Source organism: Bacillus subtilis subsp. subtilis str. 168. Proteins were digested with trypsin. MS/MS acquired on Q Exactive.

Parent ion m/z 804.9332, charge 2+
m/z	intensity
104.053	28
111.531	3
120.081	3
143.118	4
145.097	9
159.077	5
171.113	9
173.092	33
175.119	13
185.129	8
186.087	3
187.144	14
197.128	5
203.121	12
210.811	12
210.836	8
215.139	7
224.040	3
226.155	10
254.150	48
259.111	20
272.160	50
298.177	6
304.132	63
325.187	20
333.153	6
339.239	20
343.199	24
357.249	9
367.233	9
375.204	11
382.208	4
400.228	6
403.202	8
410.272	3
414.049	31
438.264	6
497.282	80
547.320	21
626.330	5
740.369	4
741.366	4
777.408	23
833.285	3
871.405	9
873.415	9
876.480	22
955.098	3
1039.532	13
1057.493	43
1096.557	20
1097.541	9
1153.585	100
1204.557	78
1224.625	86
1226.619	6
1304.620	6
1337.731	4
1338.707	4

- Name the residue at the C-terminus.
  Arginine [R].

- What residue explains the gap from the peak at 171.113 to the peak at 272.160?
  The two peaks differ by 101.047; this matches threonine (T), residue mass 101.048.

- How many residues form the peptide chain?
  The peptide is 16 residues long.

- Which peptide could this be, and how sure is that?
  IGTIAGGYVTEGTITR - confident

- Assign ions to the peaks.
  a2+ (143.118); b2+ (171.113); y1+ (175.119); AGG internal (186.087); b3-H2O+ (254.150); b3+ (272.160); GTIA internal (343.199); b4-H2O+ (367.233); y5+ (547.320); y7+ (777.408); y8+ (876.480); y9+ (1039.532); y10+ (1096.557); y11+ (1153.585); y12+ (1224.625)

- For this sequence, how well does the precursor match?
  Taking 804.9332 as the calculated m/z, the error equals 0.0 ppm.